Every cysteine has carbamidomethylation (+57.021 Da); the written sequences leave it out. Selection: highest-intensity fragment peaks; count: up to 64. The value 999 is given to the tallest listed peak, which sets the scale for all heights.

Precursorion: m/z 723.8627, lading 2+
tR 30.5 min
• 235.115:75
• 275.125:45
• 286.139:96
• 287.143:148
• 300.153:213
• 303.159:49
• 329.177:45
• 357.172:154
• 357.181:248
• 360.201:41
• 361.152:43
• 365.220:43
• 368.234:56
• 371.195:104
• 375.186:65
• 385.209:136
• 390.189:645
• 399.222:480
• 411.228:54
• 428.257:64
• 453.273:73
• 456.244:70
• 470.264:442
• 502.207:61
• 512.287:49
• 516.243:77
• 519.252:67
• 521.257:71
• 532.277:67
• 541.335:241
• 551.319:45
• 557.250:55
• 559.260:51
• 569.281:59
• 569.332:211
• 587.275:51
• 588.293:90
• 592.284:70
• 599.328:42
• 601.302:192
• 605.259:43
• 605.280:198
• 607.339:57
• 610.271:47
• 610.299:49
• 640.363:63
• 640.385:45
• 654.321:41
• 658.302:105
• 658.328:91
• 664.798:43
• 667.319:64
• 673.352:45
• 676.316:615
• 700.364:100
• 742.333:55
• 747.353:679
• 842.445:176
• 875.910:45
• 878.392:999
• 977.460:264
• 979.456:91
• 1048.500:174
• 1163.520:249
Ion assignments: 390.189 y3 | 605.280 y5 | 676.316 y6 | 747.353 y7 | 878.392 y8 | 977.460 y9 | 1048.500 y10 | 1163.520 y11 | 667.319 y13++ | 399.222 b4 | 470.264 b5 | 569.332 b6 | 700.364 b7 | 842.445 b9 | 275.125 y2-H2O | 587.275 y5-H2O | 658.302 y6-H2O | 516.243 y10-NH3++ | 551.319 b6-H2O | 541.335 a6 | 286.139 int(AVD) | 361.152 int(MAAS) | 385.209 int(VDAV)
Best hit: IAVDAVMAASQPHH - 99%
Chemical formula: C62H99N19O19S
Theoretical neutral mass: 1445.7085 Da
Share of listed intensity explained: 66%
Cleavages seen: 9 of 13
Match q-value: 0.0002
Protein's organism: Caulobacter vibrioides
Peptide ends: one end was not made by the enzyme
Order taken from the database: A2-V3, S10-Q11, P12-H14

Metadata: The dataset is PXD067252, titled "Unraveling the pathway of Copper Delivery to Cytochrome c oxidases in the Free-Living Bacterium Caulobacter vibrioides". The sample material stems from Caulobacter vibrioides NA1000. Protease: trypsin. Instrument | timsTOF Pro.